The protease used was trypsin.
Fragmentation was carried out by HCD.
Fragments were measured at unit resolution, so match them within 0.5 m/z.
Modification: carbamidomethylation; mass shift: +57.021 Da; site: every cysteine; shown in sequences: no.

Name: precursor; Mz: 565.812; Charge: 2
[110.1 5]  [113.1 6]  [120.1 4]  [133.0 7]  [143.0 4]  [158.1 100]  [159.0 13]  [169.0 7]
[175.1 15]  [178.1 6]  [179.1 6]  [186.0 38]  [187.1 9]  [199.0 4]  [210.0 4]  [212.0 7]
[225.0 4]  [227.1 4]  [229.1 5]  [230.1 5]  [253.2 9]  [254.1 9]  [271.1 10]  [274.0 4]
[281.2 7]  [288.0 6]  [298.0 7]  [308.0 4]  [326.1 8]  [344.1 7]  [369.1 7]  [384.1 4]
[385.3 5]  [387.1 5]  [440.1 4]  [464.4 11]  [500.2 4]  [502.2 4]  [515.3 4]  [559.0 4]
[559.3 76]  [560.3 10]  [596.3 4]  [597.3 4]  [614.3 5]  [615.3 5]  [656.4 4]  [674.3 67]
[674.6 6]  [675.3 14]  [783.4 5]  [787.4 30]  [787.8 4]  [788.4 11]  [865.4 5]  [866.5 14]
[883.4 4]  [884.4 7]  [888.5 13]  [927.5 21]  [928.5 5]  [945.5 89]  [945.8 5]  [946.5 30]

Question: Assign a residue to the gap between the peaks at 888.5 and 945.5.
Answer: It works out to 57.0, which fits glycine (G) (residue mass 57.0).

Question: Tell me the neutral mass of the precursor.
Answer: The expression (m/z − 1.00728) × 2 evaluates to 1129.609 Da.

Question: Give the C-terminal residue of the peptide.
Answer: Arginine (R).

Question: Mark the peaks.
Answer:
- a2, 158.1
- b2-17, 169.0
- y1, 175.1
- b2, 186.0
- b3-18, 225.0
- y2-17, 271.1
- y2, 288.0
- b4-18, 326.1
- b4, 344.1
- y3, 387.1
- y9-18(2+), 464.4
- b6, 502.2
- b7-18, 597.3
- b7, 615.3
- y7, 787.4
- y8, 888.5
- y9-18, 927.5
- y9, 945.5

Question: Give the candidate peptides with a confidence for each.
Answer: {"NAGTSALEVLR": 0.99}

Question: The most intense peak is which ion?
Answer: The annotation at m/z 158.1 is a2, which stands for the first 2 residues (NA), charge 1+, minus CO.

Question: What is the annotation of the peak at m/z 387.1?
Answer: m/z 387.1 represents y3, namely the last 3 residues (VLR), charge 1+.